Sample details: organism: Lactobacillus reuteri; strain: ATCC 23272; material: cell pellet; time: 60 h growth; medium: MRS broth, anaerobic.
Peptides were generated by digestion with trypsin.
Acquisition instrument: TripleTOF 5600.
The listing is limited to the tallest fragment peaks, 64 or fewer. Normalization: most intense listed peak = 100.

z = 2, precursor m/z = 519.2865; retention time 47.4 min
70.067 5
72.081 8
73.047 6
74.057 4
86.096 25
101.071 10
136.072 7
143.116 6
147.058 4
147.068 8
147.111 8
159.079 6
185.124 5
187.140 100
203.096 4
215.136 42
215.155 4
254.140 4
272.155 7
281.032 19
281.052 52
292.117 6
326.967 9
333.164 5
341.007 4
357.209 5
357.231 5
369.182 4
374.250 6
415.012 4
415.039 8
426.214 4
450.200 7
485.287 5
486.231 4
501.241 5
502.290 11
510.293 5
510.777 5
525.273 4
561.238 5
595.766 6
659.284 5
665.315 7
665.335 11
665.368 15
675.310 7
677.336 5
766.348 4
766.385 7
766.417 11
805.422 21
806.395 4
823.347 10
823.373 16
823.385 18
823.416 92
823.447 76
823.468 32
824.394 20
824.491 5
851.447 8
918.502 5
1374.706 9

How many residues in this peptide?
9 amino acid residues.

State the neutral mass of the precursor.
The neutral mass is 1036.558 Da, from (m/z − 1.00728) × 2.

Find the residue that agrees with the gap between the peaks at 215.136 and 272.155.
The gap equals 57.019 and corresponds to glycine (G), which has a residue mass of 57.021.

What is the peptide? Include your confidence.
TLGTYQQVK - 0.99

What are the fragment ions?
72.081  immonium V
74.057  a1
86.096  immonium L/I
101.071  immonium Q
136.072  immonium Y
147.111  y1
187.140  a2
215.136  b2
254.140  b3-H2O
272.155  b3
357.209  y3-NH3
502.290  y4
766.385  y6
805.422  y7-H2O
806.395  y7-NH3
823.416  y7
918.502  y8-H2O

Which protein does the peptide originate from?
YbaK/prolyl-tRNA synthetase associated region (Lreu_1922, A5VMT0, Limosilactobacillus reuteri), residues 2 to 10.

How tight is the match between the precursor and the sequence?
The m/z calculates to 519.2849, so the error is +3.0 ppm.